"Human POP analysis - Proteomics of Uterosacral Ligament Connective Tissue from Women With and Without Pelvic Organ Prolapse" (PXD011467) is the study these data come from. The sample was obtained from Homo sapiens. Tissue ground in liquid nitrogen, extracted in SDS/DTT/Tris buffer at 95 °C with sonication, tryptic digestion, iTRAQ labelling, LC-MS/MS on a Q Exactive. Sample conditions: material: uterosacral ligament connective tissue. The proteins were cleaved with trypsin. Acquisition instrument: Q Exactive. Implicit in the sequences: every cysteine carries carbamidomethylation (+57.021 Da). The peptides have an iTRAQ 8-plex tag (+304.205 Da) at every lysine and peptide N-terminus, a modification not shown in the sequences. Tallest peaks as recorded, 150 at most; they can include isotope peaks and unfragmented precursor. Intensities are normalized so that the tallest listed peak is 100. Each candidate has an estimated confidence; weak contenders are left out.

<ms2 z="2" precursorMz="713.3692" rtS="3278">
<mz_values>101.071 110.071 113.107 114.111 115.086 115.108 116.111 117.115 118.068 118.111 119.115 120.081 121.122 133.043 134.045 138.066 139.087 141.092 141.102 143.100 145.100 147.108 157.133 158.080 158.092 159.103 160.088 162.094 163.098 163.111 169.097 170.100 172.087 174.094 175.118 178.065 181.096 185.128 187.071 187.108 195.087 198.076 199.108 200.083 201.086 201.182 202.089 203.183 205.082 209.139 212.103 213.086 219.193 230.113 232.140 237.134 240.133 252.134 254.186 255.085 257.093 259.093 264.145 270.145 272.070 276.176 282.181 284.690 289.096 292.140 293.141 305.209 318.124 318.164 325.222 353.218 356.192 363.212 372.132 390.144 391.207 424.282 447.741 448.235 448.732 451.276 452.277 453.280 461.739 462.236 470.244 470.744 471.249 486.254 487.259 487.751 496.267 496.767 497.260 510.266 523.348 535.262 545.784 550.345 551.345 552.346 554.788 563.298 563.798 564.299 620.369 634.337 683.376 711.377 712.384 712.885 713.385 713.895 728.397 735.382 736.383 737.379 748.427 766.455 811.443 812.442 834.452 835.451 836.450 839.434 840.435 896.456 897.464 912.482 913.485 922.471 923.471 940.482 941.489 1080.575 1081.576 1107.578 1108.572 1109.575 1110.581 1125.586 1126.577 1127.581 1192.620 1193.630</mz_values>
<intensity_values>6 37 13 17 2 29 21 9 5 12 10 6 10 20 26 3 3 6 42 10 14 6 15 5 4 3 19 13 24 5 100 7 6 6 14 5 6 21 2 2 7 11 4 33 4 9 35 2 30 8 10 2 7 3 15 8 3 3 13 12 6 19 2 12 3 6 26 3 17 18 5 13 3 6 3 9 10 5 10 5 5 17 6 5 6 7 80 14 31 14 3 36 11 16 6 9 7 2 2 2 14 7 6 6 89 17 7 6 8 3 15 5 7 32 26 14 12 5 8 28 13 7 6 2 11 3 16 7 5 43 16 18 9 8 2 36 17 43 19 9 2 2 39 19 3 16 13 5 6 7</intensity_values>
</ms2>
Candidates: {"FVCQTPAIAD": "99%"}
Formula: C56[13C]7H100N15[15N]O19S; Intensity explained: 45%; Bonds covered: 8 of 9; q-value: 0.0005; Organism: Homo sapiens; Observed mass: 1424.724 Da; Peptide ends: one end was not made by the enzyme
Assignments:
101.07,imm(Q)
113.11,tag reporter
114.11,tag reporter
115.11,tag reporter
116.11,tag reporter
117.12,tag reporter
118.11,tag reporter
119.12,tag reporter
121.12,tag reporter
133.04,imm(C(cam))
134.05,y1
187.07,y2-H2O
205.08,y2
252.13,int(TPA-H2O)
270.15,int(TPA)
282.18,int(PAI)
305.21,cleaved tag
318.16,y3
353.22,int(PAIA)
372.13,int(CQT-H2O)
390.14,int(CQT)
424.28,a1
452.28,b1
453.28,b1 isotope
486.25,y5
487.26,y5 isotope
523.35,a2
551.35,b2
552.35,b2 isotope
683.38,a3
711.38,b3
712.38,b3 isotope
713.39,b3 2nd isotope
811.44,a4
812.44,a4 isotope
839.43,b4
840.44,b4 isotope
912.48,a5
913.49,a5 isotope
922.47,b5-H2O
923.47,b5-H2O isotope
940.48,b5
941.49,b5 isotope
1080.58,a7
1081.58,a7 isotope
1108.57,b7
1109.58,b7 isotope
1110.58,b7 2nd isotope